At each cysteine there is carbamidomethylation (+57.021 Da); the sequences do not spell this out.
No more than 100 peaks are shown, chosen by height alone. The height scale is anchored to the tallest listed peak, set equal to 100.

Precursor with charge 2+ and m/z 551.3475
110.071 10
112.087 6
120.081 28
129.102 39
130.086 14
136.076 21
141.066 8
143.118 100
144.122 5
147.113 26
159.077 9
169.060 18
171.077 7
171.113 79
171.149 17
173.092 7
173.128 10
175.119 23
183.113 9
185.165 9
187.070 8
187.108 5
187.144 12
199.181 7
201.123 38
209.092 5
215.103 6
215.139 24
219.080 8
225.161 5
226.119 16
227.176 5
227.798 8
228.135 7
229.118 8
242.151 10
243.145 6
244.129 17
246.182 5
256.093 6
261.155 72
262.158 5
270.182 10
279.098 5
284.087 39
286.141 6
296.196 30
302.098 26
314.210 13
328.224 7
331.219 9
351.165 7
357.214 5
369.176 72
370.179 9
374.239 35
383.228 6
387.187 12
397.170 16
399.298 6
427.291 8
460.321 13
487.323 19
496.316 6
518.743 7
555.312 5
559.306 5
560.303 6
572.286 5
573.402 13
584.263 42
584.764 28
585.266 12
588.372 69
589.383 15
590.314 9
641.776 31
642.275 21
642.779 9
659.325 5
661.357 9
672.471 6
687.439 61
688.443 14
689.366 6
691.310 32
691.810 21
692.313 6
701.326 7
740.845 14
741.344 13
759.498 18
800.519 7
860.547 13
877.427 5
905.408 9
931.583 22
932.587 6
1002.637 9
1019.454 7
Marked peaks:
* 147.11 = y1+
* 246.18 = y2+
* 460.32 = y4+
* 573.40 = y5+
* 672.47 = y6+
* 759.50 = y7+
* 860.55 = y8+
* 931.58 = y9+
* 1002.64 = y10+
* 171.11 = b2+
* 242.15 = b3+
* 129.10 = y1-H2O+
* 130.09 = y1-NH3+
* 328.22 = y6-NH3++
* 143.12 = a2+
* 226.12 = AAT-H2O internal
* 244.13 = AAT internal
* 296.20 = VIT-H2O internal
* 314.21 = VIT internal
* 427.29 = VITI internal
* 144.12 = a2+ M+1
* 932.59 = y9+ M+1
Interpretation: VAATSVITIVK, probability 0.99
Chemical formula: C50H92N12O15
Theoretical neutral mass: 1100.6805 Da
Explained intensity: 28%
Bonds covered: 9 of 10
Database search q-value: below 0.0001
Protein: Transcription factor MafG (Mafg, O54790)
Protein positions: 145-155
Order taken from the database: T8-I9

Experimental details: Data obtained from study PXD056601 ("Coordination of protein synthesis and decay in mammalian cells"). Sample source (organism): Mus musculus. For digestion, trypsin was used. Mass spectrometer: Orbitrap Exploris 480. Fragmentation method: HCD.